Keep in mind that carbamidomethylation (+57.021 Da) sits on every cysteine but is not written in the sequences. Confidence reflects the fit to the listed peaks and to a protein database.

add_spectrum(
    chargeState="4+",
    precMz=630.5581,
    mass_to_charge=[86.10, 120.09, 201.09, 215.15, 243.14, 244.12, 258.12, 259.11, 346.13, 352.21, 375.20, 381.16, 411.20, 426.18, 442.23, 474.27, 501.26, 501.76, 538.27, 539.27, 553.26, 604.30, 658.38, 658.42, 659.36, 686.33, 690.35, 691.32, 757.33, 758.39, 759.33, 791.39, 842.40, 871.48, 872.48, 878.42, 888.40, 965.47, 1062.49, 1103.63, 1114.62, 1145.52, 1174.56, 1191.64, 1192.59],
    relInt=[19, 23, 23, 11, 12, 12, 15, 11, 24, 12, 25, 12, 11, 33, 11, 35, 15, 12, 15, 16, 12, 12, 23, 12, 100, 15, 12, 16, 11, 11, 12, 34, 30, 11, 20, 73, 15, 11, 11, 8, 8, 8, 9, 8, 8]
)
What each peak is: 375.20 (y3) | 474.27 (y4) | 690.35 (y6) | 791.39 (y7) | 878.42 (y8) | 258.12 (b2) | 686.33 (b5) | 888.40 (b7) | 1174.56 (y11-NH3) | 426.18 (b3-H2O) | 539.27 (b4-H2O)
Interpretation: EQWLEAMQGAIAEALSTSEVAER
P(correct): 90%
Formula: C107H171N29O39S; Precursor error: +0.9 ppm; Bonds covered: 8 of 22; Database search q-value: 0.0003; Species: Homo sapiens; Order not shown by the fragments: E1-Q2, W3-E5, A6-M7, Q8-L15, S18-E19, A21-R23

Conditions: This sample is of Homo sapiens origin. Tryptic peptides from 4 µg cell lysate, injected onto 2 m monolithic silica C18 capillary column (100 µm i.d.), 8 h gradient at 500 nL/min, TripleTOF 5600. Conditions of this sample: material: induced pluripotent stem cells; strain: 32R1-P32. Proteins were proteolysed with trypsin. Acquisition was done on TripleTOF 5600.